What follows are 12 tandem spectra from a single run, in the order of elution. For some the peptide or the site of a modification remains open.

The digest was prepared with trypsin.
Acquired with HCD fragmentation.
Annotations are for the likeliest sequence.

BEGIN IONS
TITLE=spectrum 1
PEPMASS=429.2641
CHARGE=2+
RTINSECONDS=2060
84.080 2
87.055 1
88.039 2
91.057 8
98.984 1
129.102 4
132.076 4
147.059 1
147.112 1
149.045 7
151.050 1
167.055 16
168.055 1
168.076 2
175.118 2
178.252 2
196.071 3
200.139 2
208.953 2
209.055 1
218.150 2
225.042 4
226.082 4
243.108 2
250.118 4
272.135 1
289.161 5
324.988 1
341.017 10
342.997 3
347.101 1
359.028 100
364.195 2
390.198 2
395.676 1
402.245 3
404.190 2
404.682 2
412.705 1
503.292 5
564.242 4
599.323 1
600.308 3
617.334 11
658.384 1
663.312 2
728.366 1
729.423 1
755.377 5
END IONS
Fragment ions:
129.102,y1-H2O
200.139,b2
84.080,imm K-NH3
147.112,y1
729.423,y9
658.384,y8
Suggested sequence: KAAAALAGGK (doubtful)
Neutral mass: 856.514 Da

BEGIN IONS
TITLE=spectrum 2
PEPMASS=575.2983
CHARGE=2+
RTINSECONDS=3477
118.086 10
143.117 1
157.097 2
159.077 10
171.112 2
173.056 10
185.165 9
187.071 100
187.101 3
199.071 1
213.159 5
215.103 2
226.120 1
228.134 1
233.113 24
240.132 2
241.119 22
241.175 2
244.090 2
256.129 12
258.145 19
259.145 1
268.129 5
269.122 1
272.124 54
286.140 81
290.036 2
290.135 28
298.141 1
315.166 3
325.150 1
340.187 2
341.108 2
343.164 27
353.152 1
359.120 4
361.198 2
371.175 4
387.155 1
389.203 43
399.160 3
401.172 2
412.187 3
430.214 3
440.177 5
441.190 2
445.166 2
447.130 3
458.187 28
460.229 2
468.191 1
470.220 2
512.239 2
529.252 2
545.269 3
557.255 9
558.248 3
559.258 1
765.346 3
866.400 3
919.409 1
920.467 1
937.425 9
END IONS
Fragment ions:
185.165,a2
937.425,y9
213.159,b2
866.400,y8
765.346,y7
545.269,y5
919.409,y9-H2O
Suggested sequence: VIATGYN(+0.98)GTPR (doubtful)
Neutral mass: 1148.582 Da

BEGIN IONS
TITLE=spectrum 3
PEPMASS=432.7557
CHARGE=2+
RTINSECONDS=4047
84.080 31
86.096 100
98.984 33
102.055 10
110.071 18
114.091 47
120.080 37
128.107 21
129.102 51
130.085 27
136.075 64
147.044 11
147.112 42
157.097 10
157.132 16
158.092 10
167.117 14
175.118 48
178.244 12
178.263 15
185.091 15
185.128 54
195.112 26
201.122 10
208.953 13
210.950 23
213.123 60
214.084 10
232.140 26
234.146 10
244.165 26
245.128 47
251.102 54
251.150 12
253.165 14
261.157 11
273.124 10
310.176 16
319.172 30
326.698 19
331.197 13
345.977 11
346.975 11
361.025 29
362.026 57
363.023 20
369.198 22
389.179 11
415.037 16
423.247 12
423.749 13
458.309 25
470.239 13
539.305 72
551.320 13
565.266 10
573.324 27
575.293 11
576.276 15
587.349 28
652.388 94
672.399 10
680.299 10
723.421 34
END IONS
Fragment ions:
86.096,imm L/I
652.388,y6
539.305,y5
213.123,b2
185.128,a2
175.118,y1
114.091,a1
723.421,y7
232.140,y2
195.112,b2-H2O
369.198,y3
326.698,y6++
110.071,imm H
423.749,parent-H2O++
158.092,y1-NH3
Suggested sequence: (+42.01)-VALGIHGR (fairly confident)
Error: -1.0 ppm | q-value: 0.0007 | Neutral mass: 863.497 Da

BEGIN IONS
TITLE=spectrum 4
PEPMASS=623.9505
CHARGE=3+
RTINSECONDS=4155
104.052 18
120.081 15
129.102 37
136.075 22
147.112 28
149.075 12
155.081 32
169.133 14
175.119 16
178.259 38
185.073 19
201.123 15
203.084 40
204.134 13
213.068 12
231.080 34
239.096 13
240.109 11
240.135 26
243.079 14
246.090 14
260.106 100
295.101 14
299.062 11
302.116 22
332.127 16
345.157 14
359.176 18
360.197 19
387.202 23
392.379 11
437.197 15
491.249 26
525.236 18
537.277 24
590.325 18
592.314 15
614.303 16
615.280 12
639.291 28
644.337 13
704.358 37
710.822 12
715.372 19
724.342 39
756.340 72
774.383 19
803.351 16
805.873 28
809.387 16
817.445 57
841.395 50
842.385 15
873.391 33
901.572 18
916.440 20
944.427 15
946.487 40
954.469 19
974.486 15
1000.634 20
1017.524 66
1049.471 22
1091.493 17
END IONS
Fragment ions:
260.106,b2
756.340,y14++
724.342,y14-CH4SO++
873.391,y8
805.873,y15++
639.291,int(PGEHFA)
302.116,int(PM(+15.99)G)
360.197,y3
359.176,b3
104.052,imm M
1091.493,y10
809.387,y8-CH4SO
175.119,y1
120.081,imm F
944.427,y9
437.197,y8++
243.079,b2-NH3
Suggested sequence: MQVPGEHFAPM(+15.99)GPN(+0.98)GQR (fairly confident)
Error: -0.1 ppm | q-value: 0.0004 | Neutral mass: 1868.830 Da

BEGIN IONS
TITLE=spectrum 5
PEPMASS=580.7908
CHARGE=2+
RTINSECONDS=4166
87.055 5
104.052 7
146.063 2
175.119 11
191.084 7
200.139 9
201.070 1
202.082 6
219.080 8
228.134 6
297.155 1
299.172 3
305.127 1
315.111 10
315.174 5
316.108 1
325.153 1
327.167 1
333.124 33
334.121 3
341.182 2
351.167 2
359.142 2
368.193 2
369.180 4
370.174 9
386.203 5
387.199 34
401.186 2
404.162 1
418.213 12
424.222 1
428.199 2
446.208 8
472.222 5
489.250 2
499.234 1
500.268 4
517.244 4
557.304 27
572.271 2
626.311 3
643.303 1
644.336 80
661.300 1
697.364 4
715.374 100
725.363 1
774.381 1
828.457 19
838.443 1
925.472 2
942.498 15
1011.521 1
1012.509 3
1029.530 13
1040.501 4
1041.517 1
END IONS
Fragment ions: -
Suggested sequence: no reliable match
Neutral mass: 1159.567 Da

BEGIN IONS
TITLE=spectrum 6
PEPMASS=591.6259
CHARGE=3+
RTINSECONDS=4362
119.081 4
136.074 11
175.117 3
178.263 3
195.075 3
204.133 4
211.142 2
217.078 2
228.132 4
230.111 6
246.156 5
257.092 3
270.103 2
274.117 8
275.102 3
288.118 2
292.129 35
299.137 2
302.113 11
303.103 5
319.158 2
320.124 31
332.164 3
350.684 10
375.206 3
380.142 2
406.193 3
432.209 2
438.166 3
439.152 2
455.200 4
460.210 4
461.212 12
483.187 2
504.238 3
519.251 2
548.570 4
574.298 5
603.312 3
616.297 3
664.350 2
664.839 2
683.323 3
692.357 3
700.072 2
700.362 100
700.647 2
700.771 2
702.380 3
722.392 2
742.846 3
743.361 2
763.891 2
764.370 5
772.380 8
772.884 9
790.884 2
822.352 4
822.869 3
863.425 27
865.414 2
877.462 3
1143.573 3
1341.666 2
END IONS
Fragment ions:
772.884,y15++ isotope
772.380,y15++
230.111,b2
764.370,y8
204.133,y2
877.462,y9
406.193,y4
1143.573,y11
299.137,b3-H2O
664.350,y13++
319.158,y3
Suggested sequence: TQSEAIEHISSAISN(+0.98)GK (fairly confident)
Error: -1.7 ppm | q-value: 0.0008 | Neutral mass: 1771.856 Da

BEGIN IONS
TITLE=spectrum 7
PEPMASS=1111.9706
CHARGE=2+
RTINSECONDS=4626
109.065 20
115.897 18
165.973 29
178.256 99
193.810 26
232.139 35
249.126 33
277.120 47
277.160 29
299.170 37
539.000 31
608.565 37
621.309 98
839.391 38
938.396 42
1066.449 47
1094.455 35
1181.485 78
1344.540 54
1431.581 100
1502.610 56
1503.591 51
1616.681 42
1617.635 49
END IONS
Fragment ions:
1431.581,y13
621.309,y6
1181.485,y11
1502.610,y14
1344.540,y12
277.120,b2
1066.449,y10
1616.681,y15
938.396,y9
299.170,int(LNA)
232.139,y2
249.126,a2
Suggested sequence: FESELNASYDQSDDGGFQGR selected as M+1 (confident)
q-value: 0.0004 | Neutral mass: 2221.927 Da (M+1 peak)

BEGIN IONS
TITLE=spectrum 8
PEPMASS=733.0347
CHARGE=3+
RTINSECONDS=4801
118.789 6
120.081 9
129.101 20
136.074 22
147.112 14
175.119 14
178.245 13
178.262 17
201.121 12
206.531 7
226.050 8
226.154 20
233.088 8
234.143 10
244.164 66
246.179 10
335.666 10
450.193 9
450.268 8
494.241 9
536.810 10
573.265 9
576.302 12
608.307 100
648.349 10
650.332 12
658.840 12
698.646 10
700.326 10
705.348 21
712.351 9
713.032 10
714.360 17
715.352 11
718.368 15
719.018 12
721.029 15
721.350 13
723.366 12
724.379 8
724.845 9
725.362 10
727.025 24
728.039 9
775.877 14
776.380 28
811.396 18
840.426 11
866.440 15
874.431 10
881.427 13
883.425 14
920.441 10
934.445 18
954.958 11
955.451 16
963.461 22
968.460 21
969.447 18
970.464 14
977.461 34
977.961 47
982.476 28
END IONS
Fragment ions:
608.307,b10++
244.164,y2
977.961,b18++ isotope
977.461,b18++
982.476,y10
727.025,parent-H2O+++
136.074,imm Y
968.460,b18-H2O++
226.154,y2-H2O
129.101,y1-H2O
811.396,b14++
718.368,y8
970.464,b8-NH3
883.425,b16++
147.112,y1
775.877,b13++
881.427,y9
576.302,y6
335.666,b5++
120.081,imm F
Suggested sequence: (+42.01)-GRREEIFGLDTYAAGSTSPK (doubtful)
Neutral mass: 2196.082 Da

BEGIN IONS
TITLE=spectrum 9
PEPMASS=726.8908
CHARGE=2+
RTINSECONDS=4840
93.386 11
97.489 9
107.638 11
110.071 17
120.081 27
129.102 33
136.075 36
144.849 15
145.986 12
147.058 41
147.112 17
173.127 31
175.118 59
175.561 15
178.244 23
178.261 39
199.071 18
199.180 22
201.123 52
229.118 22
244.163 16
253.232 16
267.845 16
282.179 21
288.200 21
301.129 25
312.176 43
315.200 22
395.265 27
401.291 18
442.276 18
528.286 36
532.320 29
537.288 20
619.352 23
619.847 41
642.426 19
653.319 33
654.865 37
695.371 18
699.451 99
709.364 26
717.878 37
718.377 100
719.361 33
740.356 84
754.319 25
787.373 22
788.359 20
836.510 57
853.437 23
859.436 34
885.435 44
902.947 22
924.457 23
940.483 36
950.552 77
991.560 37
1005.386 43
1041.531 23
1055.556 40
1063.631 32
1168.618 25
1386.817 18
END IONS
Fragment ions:
718.377,parent-NH3++
699.451,y6
950.552,y8
175.118,y1
836.510,y7
654.865,y11++
717.878,parent-H2O++
1063.631,y9
532.320,y9++
754.319,b7
619.352,y10++
288.200,y2
642.426,y5
401.291,y3
110.071,imm H
Suggested sequence: GSAC[+71.0371]LNHGLQILR (fairly confident)
Neutral mass: 1451.767 Da

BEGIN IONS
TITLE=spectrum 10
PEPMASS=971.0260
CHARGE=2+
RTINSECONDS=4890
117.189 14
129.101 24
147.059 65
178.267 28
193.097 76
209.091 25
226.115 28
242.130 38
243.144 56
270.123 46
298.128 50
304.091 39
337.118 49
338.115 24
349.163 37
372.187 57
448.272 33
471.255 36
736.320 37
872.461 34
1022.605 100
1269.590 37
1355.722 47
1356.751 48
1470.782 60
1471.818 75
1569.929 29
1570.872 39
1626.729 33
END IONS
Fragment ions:
1022.605,y9
1470.782,y13
372.187,b3
243.144,b2
349.163,int(PNH)
471.255,b4
448.272,y4
226.115,b2-NH3
129.101,y1-H2O
Suggested sequence: NKEVN(+0.98)GYIPNHLISLTK (leaning); or NKEVNGYIPN(+0.98)HLISLTK (doubtful)
Neutral mass: 1940.037 Da

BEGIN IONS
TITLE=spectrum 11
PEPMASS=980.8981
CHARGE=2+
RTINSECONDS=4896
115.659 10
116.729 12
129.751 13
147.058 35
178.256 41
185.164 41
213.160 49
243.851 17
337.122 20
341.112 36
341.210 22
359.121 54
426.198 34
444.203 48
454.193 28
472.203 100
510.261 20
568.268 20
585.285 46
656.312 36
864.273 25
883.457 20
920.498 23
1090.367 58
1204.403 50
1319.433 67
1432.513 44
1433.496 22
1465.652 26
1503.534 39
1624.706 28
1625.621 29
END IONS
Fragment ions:
1319.433,y11
1090.367,y9
1204.403,y10
213.160,b2
1432.513,y12
185.164,a2
1503.534,y13
1624.706,b14
864.273,y7
337.122,y3
Suggested sequence: VIAC(+71.04)AIDNPEAC(+71.04)EMC(+71.04)SG with a sodium ion in place of a proton (+21.982 Da) (unlocalised) (tentative)
Neutral mass: 1959.782 Da

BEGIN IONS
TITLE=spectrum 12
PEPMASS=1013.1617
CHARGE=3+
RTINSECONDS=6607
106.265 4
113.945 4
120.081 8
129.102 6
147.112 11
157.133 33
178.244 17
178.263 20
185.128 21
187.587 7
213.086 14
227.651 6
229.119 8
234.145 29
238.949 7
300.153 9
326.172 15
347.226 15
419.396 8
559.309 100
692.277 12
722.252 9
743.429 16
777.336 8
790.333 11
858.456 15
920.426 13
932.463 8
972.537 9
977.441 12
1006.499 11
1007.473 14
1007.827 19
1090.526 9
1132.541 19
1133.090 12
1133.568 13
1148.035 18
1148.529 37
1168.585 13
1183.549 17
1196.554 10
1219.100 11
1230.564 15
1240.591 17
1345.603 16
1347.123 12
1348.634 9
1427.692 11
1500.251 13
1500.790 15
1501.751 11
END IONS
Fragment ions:
559.309,y5
1148.529,b21++ isotope
157.133,a2
234.145,y2
185.128,b2
1132.541,y20++
1148.035,b21++
1183.549,b22++
743.429,y7
1345.603,b13
1230.564,b12
326.172,int(IPD)
858.456,y8
347.226,y3
213.086,int(PD)
1007.473,parent-NH3+++
977.441,b18++
147.112,y1
300.153,b3
1348.634,y12-NH3
1090.526,b20++
229.119,int(ID)
129.102,y1-H2O
Suggested sequence: AIDSSQTAGYHVDLTIQDLLDAIPDISK with a calcium ion in place of two protons (+37.947 Da) (unlocalised) (tentative)
Neutral mass: 3036.463 Da